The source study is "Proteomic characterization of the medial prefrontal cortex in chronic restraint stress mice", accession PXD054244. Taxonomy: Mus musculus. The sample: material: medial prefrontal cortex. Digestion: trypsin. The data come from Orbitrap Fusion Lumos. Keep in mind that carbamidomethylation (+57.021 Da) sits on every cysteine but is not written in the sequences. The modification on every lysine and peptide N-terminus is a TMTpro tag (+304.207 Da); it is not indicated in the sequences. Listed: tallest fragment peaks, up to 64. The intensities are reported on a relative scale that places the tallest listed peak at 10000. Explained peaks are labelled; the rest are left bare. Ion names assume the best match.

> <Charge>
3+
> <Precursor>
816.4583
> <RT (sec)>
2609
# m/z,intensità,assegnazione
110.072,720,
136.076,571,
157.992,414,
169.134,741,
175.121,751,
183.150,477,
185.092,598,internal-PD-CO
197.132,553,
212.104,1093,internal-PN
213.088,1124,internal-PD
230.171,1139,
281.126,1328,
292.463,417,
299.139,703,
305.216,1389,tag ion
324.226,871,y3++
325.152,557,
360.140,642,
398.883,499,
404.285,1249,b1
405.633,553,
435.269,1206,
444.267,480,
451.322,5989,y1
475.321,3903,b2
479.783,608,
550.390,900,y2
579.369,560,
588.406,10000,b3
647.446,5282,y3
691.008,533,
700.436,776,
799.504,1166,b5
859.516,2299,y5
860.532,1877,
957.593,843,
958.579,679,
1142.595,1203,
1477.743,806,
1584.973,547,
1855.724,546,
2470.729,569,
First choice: VAIPNSAVDCSGLPDPVK, very likely
Modifications: only the fixed ones
Chemical formula: C95[13C]14H181N23[15N]4O33S
Monoisotopic mass: 2446.3387 Da
Backbone bonds with an ion: 8 of 17
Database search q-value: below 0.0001
Protein: Endosome/lysosome-associated apoptosis and autophagy regulator family member 2 (Elapor2, Q3UZV7)
Protein positions: 81-98
Species: Mus musculus